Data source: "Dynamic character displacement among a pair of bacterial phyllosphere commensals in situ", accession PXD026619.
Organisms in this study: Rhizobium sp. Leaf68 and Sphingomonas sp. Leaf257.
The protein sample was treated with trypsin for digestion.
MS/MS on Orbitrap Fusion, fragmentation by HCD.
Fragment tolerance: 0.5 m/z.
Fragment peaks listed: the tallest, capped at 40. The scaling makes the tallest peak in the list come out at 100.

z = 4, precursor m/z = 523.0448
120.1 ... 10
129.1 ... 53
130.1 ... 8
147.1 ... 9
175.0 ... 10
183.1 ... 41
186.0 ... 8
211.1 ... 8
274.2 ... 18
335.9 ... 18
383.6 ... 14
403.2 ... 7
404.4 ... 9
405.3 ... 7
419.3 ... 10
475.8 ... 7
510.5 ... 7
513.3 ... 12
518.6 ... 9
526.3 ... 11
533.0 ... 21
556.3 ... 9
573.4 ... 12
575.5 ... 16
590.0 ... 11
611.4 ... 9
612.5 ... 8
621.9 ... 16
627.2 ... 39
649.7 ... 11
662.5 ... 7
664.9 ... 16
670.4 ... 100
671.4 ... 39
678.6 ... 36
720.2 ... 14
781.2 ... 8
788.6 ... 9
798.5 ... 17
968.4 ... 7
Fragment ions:
y(1) +R	175.0
y(2) +V	274.2
y(3) +E	403.2
y(5) +GI	573.4
y(6) +P	670.4
y(6)^2+	335.9
y(7) +K	798.5
y(9)^2+ +NI	513.3
y(12)^2+ +ALN	662.5
y(13)^2+ +D	720.2
y(14)^2+ +H	788.6
y(14)^3+	526.3
y(18)^3+	664.9
b(2) +PI	211.1
b(7)^2+	383.6
b(8)^2+ +A	419.3
b(9)^2+ +L	475.8
b(10)^2+ +N	533.0
b(11)^2+ +N	590.0
y(5)-NH3	556.3
a(2)	183.1
y(11)^2+ or y(17)^3+	627.2
precursor-H2O^4+	518.6
imm(F)	120.1
y(6) 13C	671.4
Peptide: PIGVFHDALNNIKPGIEVR
Certainty: 0.99
PTMs: none | Molecular formula: C95H153N27O26 | Calculated monoisotopic mass: 2088.1480 Da | Bond coverage: 15 of 18 | Precursor neutral mass: 2088.150 Da | Termini: one end was not made by the enzyme